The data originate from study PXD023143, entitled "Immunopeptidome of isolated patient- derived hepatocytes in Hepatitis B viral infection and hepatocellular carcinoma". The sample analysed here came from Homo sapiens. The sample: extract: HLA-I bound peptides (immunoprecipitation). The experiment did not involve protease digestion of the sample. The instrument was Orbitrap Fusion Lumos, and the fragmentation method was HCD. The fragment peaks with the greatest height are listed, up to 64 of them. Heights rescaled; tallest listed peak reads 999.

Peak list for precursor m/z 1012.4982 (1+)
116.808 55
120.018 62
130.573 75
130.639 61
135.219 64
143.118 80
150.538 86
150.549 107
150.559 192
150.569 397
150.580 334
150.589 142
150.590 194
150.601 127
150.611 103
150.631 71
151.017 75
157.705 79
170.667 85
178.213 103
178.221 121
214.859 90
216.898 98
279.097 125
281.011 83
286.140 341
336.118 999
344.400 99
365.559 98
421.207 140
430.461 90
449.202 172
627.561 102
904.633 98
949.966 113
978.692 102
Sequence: DYGIVADLF
Reliability: 90%
PTMs: none | Mass error: -0.4 ppm | Intensity explained: 33% | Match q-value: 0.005 | From protein: Electron transfer flavoprotein subunit alpha, mitochondrial (ETFA, P13804) | Taxon: Homo sapiens | Residues whose order the peaks leave open: D1-Y2, V5-F9
Fragment ions:
116.808 55 unassigned
120.018 62 unassigned
130.573 75 unassigned
130.639 61 unassigned
135.219 64 unassigned
143.118 80 unassigned
150.538 86 unassigned
150.549 107 unassigned
150.559 192 unassigned
150.569 397 unassigned
150.580 334 unassigned
150.589 142 unassigned
150.590 194 unassigned
150.601 127 unassigned
150.611 103 unassigned
150.631 71 unassigned
151.017 75 unassigned
157.705 79 unassigned
170.667 85 unassigned
178.213 103 unassigned
178.221 121 unassigned
214.859 90 unassigned
216.898 98 unassigned
279.097 125 b2+
281.011 83 unassigned
286.140 341 int. VAD
336.118 999 b3+
344.400 99 unassigned
365.559 98 unassigned
421.207 140 a4+
430.461 90 unassigned
449.202 172 b4+
627.561 102 unassigned
904.633 98 unassigned
949.966 113 unassigned
978.692 102 unassigned